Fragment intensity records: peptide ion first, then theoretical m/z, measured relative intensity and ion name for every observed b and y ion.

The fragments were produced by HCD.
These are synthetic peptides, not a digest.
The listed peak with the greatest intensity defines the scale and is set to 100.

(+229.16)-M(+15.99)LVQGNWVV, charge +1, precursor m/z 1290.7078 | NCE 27
[377.206, 19] (b1)
[490.290, 27] (b2)
[589.358, 73] (b3)
[702.357, 6] (y6)
[717.417, 65] (b4)
[774.438, 23] (b5)
[801.425, 5] (y7)
[888.481, 57] (b6)
[914.509, 3] (y8)
[1074.560, 87] (b7)
[1173.629, 100] (b8)

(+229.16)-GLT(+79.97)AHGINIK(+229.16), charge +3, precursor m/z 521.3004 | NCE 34
[376.276, 91] (y1)
[395.197, 19] (b5 2+)
[400.276, 5] (b2)
[423.707, 23] (b6 2+)
[455.787, 16] (y6 2+)
[480.249, 6] (b7 2+)
[489.360, 26] (y2)
[491.306, 9] (y7 2+)
[537.271, 11] (b8 2+)
[603.403, 100] (y3)
[716.487, 20] (y4)
[773.508, 53] (y5)
[910.567, 2] (y6)

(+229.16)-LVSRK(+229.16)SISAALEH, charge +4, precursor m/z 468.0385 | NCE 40
[156.077, 100] (y1)
[285.119, 4] (y2)
[343.254, 6] (b1)
[377.253, 2] (b6 3+)
[398.203, 1] (y3)
[414.948, 1] (b7 3+)
[442.323, 6] (b2)
[443.959, 7] (b8 3+)
[467.638, 16] (b9 3+)
[491.317, 22] (b10 3+)
[529.012, 6] (b11 3+)
[529.355, 8] (b3)
[572.026, 4] (b12 3+)
[665.435, 9] (b8 2+)
[700.953, 19] (b9 2+)
[736.472, 13] (b10 2+)

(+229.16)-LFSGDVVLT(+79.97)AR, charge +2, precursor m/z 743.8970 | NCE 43
[175.119, 60] (y1)
[246.156, 31] (y2)
[343.254, 66] (b1)
[490.323, 19] (b2)
[577.355, 10] (b3)
[634.376, 6] (b4)
[749.403, 100] (b5)
[848.472, 31] (b6)
[947.540, 13] (b7)

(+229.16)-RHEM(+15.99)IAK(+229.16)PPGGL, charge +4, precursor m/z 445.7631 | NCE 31
[132.102, 16] (y1)
[189.123, 12] (y2)
[326.690, 3] (b3 2+)
[343.198, 9] (y4)
[386.271, 2] (b1)
[400.208, 4] (b4 2+)
[440.250, 20] (y5)
[447.601, 100] (b7 3+)
[456.750, 5] (b5 2+)
[479.952, 11] (b8 3+)
[492.268, 5] (b6 2+)
[531.310, 47] (b10 3+)
[550.317, 67] (b11 3+)
[670.897, 4] (b7 2+)

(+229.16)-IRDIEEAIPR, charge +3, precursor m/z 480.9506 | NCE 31
[175.119, 21] (y1)
[250.181, 9] (b2 2+)
[272.172, 26] (y2)
[307.695, 60] (b3 2+)
[343.254, 2] (b1)
[364.237, 2] (b4 2+)
[385.256, 9] (y3)
[428.758, 27] (b5 2+)
[456.293, 46] (y4)
[493.279, 46] (b6 2+)
[528.798, 71] (b7 2+)
[585.336, 100] (y5)
[714.378, 25] (y6)
[827.462, 24] (y7)
[942.489, 6] (y8)
[985.552, 2] (b6)
[1056.589, 16] (b7)
[1169.673, 2] (b8)

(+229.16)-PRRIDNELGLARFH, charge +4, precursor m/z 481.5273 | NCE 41
[156.077, 100] (y1)
[289.850, 46] (b5 3+)
[303.145, 9] (y2)
[320.216, 2] (b3 2+)
[322.187, 8] (y5 2+)
[327.865, 8] (b6 3+)
[370.879, 22] (b7 3+)
[376.758, 2] (b4 2+)
[407.240, 2] (y7 2+)
[408.573, 2] (b8 3+)
[427.581, 3] (b9 3+)
[434.272, 29] (b5 2+)
[459.246, 5] (y3)
[491.293, 14] (b6 2+)
[530.283, 27] (y4)
[540.988, 3] (b12 3+)
[555.815, 22] (b7 2+)
[612.357, 5] (b8 2+)
[640.867, 12] (b9 2+)
[643.367, 7] (y5)
[697.409, 3] (b10 2+)
[700.389, 30] (y6)
[813.473, 5] (y7)

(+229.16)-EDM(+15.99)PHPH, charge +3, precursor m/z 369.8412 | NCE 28
[156.077, 24] (y1)
[195.598, 3] (y3 2+)
[244.124, 21] (y4 2+)
[253.130, 62] (y2)
[317.642, 2] (y5 2+)
[359.213, 16] (b1)
[390.188, 6] (y3)
[428.197, 3] (b5 2+)
[474.240, 100] (b2)
[487.241, 13] (y4)
[621.275, 11] (b3)